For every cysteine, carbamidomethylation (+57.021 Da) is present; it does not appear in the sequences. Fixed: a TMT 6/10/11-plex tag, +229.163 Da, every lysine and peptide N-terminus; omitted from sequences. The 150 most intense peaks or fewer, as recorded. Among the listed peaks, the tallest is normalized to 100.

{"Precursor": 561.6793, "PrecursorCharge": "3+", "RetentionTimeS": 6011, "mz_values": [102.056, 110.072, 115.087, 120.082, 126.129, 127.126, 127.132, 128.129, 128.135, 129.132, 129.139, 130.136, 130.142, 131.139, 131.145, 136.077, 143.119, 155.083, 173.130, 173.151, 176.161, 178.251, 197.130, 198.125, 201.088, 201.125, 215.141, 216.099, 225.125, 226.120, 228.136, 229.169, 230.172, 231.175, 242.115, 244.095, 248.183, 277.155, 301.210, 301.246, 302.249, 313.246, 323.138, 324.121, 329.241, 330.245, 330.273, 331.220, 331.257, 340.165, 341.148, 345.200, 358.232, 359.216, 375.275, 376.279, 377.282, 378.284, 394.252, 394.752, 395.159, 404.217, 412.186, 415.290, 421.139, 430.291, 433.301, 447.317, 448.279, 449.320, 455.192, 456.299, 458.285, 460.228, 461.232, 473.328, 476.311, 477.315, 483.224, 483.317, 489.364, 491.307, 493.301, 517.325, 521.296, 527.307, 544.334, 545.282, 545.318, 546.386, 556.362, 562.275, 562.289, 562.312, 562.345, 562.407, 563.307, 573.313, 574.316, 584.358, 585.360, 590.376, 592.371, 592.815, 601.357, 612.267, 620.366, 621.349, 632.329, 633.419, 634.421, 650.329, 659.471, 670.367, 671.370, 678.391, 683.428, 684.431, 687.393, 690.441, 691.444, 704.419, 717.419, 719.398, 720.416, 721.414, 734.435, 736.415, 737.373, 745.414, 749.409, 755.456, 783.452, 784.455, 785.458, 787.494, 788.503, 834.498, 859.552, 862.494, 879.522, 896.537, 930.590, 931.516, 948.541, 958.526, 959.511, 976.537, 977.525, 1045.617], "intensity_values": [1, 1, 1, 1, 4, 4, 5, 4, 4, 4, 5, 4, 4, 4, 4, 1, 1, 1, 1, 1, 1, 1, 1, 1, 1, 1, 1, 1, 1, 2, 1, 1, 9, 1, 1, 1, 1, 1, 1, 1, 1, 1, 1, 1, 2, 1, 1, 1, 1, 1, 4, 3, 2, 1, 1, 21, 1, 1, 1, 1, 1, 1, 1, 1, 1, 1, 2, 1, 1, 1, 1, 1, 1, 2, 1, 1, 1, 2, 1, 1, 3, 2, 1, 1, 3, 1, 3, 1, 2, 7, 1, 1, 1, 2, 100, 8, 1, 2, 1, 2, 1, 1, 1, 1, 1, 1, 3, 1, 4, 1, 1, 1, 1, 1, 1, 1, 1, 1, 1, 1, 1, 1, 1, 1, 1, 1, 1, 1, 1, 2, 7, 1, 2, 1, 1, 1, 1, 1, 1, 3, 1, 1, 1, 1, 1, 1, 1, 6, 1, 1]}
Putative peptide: DDIPIIPGSGLK
Confidence: confident
Elemental formula: C71[13C]8H133N15[15N]2O22 | Precursor mass error: +8.3 ppm | Explained intensity: 34% | Protein: Elongation factor Tu (tuf, B8G1W4) | Location: 166-177 | Protein's organism: Desulfitobacterium hafniense | Neutral mass: 1682.016 Da
Assigned peaks: [(126.129, "reporter ion"), (127.126, "reporter ion"), (127.132, "reporter ion"), (128.129, "reporter ion"), (128.135, "reporter ion"), (129.132, "reporter ion"), (129.139, "reporter ion"), (130.136, "reporter ion"), (130.142, "reporter ion"), (131.139, "reporter ion"), (131.145, "reporter ion"), (230.172, "whole tag"), (231.175, "whole tag 13C"), (242.115, "int PGS"), (345.200, "b1"), (376.279, "y1"), (377.282, "y1 13C"), (378.284, "y1 13C2"), (394.252, "y6^2"), (394.752, "y6^2 13C"), (460.228, "b2"), (461.232, "b2 13C"), (489.364, "y2"), (545.318, "a3"), (546.386, "y3"), (573.313, "b3"), (574.316, "b3 13C"), (633.419, "y4"), (634.421, "y4 13C"), (670.367, "b4"), (671.370, "b4 13C"), (690.441, "y5"), (691.444, "y5 13C"), (755.456, "a5"), (783.452, "b5"), (784.455, "b5 13C"), (785.458, "b5 13C2"), (787.494, "y6"), (788.503, "y6 13C"), (896.537, "b6")]

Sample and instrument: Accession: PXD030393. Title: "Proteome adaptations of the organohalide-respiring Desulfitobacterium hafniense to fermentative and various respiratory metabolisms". Origin (species): Desulfitobacterium hafniense DCB-2. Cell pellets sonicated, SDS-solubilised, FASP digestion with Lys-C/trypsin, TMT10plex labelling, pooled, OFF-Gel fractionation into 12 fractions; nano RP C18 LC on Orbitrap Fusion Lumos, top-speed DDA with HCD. The enzyme used for digestion was trypsin. Precursors were fragmented using HCD; instrument: Orbitrap Fusion Lumos.